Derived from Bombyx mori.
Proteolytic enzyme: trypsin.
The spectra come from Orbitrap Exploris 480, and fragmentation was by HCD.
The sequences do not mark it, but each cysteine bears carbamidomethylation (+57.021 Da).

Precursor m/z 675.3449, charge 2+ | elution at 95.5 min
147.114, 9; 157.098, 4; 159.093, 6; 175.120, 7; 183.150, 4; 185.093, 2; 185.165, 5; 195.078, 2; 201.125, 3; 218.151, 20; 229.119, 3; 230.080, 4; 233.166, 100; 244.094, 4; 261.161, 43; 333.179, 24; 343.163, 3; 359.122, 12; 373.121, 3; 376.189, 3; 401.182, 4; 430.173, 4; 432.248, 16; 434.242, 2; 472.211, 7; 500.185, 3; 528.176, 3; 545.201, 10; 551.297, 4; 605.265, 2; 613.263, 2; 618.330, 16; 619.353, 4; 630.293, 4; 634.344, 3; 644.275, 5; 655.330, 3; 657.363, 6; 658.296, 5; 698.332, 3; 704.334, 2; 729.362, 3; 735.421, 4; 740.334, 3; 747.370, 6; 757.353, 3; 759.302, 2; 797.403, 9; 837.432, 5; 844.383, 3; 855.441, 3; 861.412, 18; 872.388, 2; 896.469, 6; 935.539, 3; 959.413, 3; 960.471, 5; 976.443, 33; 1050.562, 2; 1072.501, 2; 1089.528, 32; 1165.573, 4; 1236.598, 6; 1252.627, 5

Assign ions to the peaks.
147.114 is y1; 218.151 is y2; 333.179 is y3; 432.248 is y4; 618.330 is y5; 747.370 is y6; 861.412 is y7; 976.443 is y8; 1089.528 is y9; 1236.598 is y10; 261.161 is b2; 201.125 is y2-NH3; 729.362 is y6-H2O; 844.383 is y7-NH3; 959.413 is y8-NH3; 1072.501 is y9-NH3; 233.166 is a2; 229.119 is int ID; 230.080 is int DN; 244.094 is int NE; 343.163 is int IDN; 359.122 is int DNE; 376.189 is int FID; 401.182 is int WVD; 430.173 is int NEW; 545.201 is int DNEW; 159.093 is imm. W

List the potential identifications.
1. LFIDNEWVDAK (high)
Probably mixed in: IVSM[Oxidation]HALSPIVYM[Oxidation]NYVR, 3+, precursor 675.68. Ions: 175.120 is y1; 551.297 is y4; 655.330 is b6; 698.332 is y5; 855.441 is b8; 960.471 is y7